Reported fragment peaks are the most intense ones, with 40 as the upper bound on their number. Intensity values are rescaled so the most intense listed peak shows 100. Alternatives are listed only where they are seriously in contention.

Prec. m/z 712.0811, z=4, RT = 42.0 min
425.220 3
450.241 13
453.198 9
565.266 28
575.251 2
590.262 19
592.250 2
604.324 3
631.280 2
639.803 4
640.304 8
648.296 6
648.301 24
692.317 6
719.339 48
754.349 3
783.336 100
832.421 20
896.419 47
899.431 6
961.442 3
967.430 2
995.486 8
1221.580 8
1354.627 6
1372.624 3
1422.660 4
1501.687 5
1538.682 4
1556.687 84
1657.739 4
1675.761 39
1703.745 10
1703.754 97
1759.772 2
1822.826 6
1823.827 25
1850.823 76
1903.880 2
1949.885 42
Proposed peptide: SDLHHPFHLHGYDFFVIAM(+15.99)DQFR (90%)
Modified residues: oxidation on M19; Formula: C133H181N35O34S; Calculated monoisotopic mass: 2844.3231 Da; Explained intensity: 85%; Cleavages seen: 10 of 22
Matched peaks: 450.241 is y3 +QFR, 565.266 is y4 +D, 783.336 is y6 +AM(+15.99), 896.419 is y7 +I, 995.486 is y8 +V, 590.262 is b5, 1221.580 is b10, 639.803 is b11++ +G, 1556.687 is b13 +YD, 1703.754 is b14 +F, 1850.823 is b15 +F, 1949.885 is b16 +V, 648.301 is y5-CH4SO, 719.339 is y6-CH4SO, 832.421 is y7-CH4SO, 1538.682 is b13-H2O, 1675.761 is a14, 1822.826 is a15

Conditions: organism=Neocapritermes taracua. Recorded for this sample: material: purified blue laccase BP76 protein; extract: LysC and trypsin digest. Proteins were cut into peptides with trypsin. Source instrument: timsTOF SCP.